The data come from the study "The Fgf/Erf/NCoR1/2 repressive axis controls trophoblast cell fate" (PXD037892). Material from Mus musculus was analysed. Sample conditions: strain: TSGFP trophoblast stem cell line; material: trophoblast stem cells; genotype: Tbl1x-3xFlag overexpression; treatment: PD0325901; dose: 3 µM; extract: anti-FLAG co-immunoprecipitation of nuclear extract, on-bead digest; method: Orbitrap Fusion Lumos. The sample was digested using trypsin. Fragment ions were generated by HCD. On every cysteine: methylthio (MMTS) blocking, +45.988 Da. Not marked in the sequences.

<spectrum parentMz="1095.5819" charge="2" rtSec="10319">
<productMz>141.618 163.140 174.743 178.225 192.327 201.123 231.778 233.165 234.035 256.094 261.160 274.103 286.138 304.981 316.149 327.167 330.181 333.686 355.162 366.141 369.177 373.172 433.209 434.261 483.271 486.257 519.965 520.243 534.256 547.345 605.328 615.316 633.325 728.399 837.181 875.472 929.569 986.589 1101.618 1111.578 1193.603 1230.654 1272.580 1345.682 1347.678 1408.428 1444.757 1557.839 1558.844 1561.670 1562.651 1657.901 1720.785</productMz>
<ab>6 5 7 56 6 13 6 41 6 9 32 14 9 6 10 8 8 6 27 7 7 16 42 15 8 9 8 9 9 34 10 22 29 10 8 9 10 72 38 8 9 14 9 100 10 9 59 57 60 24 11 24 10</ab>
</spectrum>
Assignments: y4 434.261; y5 +L 547.345; y9 929.569; y10 +G 986.589; y11 +D 1101.618; y12 +E 1230.654; y13 +D 1345.682; y14 +V 1444.757; y15 +L 1557.839; b2 +FI 261.160; b4 +GD 433.209; b5 +T 534.256; b6 +V 633.325; b6-H2O 615.316; b7-H2O 728.399; a2 233.165; a6 605.328; internal-TV 201.123; internal-GDT-H2O 256.094; internal-GDT 274.103; internal-IGD 286.138; internal-DTV 316.149; internal-GPAT 327.167; internal-GDTV 373.172; y15 13C 1558.844
Possible peptides:
- FIGDTVLVDEDGPATILTSVK [0.99]
Modifications: none
Molecular formula: C98H160N22O34
Theoretical neutral mass: 2189.1467 Da
Mass error: +1.1 ppm
Backbone bonds with an ion: 12 of 20
Neutral mass: 2189.149 Da
Cleavage: one end was not made by the enzyme